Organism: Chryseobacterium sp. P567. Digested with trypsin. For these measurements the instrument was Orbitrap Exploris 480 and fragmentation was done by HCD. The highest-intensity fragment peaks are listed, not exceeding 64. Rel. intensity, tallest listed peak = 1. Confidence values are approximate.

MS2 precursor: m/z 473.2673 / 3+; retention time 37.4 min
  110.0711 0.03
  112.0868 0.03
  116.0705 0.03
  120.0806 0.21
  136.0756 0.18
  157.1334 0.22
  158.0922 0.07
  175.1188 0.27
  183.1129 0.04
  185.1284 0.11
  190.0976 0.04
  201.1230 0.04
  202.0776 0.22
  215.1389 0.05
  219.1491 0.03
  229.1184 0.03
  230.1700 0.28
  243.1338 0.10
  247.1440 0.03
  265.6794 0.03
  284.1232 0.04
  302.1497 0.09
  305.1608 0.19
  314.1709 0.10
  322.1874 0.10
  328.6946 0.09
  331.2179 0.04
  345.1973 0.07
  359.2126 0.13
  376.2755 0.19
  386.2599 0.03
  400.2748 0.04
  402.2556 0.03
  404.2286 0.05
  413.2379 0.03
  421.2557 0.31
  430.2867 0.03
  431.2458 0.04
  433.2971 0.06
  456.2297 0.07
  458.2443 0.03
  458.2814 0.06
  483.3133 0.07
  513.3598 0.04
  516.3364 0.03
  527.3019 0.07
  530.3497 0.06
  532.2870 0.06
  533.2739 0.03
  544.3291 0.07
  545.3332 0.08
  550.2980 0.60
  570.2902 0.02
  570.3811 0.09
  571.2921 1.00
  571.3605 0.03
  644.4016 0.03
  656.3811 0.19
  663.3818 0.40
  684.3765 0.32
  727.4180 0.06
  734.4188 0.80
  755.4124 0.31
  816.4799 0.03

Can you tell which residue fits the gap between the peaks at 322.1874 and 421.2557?
The gap equals 99.0683 and corresponds to valine (V), which has a residue mass of 99.0684.

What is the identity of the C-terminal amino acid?
R, arginine.

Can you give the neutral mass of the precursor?
The neutral mass is 1416.780 Da, from (m/z − 1.00728) × 3.

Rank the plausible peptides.
[TMT6plex]-EDPIAIEVFR [99%]

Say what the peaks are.
R-NH3 immonium 112.0868
F immonium 120.0806
int. IA-CO 157.1334
y1-NH3 158.0922
y1 175.1188
int. IA 185.1284
int. EV-CO 201.1230
int. IE-CO 215.1389
int. VF-CO 219.1491
int. EV 229.1184
cleaved tag 230.1700
int. IE 243.1338
int. VF 247.1440
y2-NH3 305.1608
int. AIE 314.1709
y2 322.1874
a1 331.2179
b1 359.2126
y3-NH3 404.2286
int. AIEV 413.2379
y3 421.2557
b2-H2O 456.2297
y4-H2O 532.2870
y4-NH3 533.2739
y4 550.2980
b3 571.2921
a4 656.3811
y5 663.3818
b4 684.3765
a5 727.4180
y6 734.4188
b5 755.4124